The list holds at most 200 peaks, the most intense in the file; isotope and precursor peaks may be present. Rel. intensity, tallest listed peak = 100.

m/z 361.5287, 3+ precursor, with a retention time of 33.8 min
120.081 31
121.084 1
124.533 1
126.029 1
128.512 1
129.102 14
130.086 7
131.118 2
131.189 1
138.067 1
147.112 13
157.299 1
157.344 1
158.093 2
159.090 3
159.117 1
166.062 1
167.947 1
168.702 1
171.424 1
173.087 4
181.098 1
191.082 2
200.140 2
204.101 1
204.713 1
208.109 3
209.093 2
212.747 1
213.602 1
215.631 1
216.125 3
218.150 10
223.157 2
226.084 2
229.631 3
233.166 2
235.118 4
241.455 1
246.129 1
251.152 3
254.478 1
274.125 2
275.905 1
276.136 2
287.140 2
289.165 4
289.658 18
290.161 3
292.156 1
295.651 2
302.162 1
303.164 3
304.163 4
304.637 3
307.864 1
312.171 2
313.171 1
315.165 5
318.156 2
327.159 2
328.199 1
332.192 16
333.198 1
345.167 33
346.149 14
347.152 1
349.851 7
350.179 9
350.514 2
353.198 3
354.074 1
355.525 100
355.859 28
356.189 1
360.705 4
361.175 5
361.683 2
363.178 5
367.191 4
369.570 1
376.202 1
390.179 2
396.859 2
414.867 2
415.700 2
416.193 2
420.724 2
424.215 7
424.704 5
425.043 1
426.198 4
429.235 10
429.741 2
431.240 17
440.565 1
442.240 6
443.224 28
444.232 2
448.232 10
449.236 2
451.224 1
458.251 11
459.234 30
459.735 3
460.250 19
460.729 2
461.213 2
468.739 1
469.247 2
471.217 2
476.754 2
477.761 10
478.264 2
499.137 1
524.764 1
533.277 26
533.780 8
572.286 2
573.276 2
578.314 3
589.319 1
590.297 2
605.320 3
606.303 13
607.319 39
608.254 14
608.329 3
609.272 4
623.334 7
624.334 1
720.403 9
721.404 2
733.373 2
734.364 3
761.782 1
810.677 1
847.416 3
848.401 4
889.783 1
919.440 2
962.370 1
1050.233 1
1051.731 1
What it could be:
1. QPHIFQNAK, 99%
Mass error: -2.4 ppm
Explained intensity: 70%
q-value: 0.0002
Order not shown by the fragments: none
Assignments:
F immonium	120.081
F immonium iso1	121.084
y1-H2O	129.102
y1-NH3	130.086
y1	147.112
b3-H2O++	173.087
y2-H2O	200.140
b2-H2O	208.109
b2-NH3	209.093
y2	218.150
internal HI-CO	223.157
b4-H2O++	229.631
internal PH	235.118
internal HI	251.152
internal FQ	276.136
y5-NH3++	295.651
b5-H2O++	303.164
y5++	304.163
b5++	312.171
y3-NH3	315.165
y3	332.192
y3 iso1	333.198
b3-H2O	345.167
b3-NH3	346.149
b3-NH3 iso1	347.152
parent-H2O+++	355.525
parent-H2O+++ iso1	355.859
b3	363.178
b6-H2O++	367.191
b6++	376.202
internal FQN	390.179
y7-NH3++	420.724
b7-H2O++	424.215
b7-NH3++	424.704
y7++	429.235
y4-H2O	442.240
y4-NH3	443.224
b4-H2O	458.251
b4-NH3	459.234
y4	460.250
internal FQNA	461.213
b8++	468.739
y8-NH3++	469.247
y8++	477.761
y8++ iso1	478.264
y5-NH3	590.297
b5-H2O	605.320
b5-NH3	606.303
y5	607.319
b5	623.334
b5 iso1	624.334
y6	720.403
y6 iso1	721.404
b6-H2O	733.373
b6-NH3	734.364
b7-H2O	847.416
b7-NH3	848.401
b8-NH3	919.440

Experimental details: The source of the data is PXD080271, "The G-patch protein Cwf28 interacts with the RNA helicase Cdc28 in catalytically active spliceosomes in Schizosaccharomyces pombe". This sample is of Schizosaccharomyces pombe origin. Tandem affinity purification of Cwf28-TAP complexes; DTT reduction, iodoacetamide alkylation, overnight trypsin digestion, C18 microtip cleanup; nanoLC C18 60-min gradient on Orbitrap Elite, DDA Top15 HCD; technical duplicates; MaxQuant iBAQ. Experimental condition: strain: h- cwf28-TAP::KanMX4; genotype: Cwf28 C-terminally TAP-tagged; material: tandem affinity purification eluate from cells; treatment: bait: Cwf28-TAP; medium: YE + 5S, 32 °C; extract: tandem affinity purification, tryptic digest. The protease used was trypsin. Mass spectrometer: LTQ Orbitrap Elite. Fragmentation method: HCD.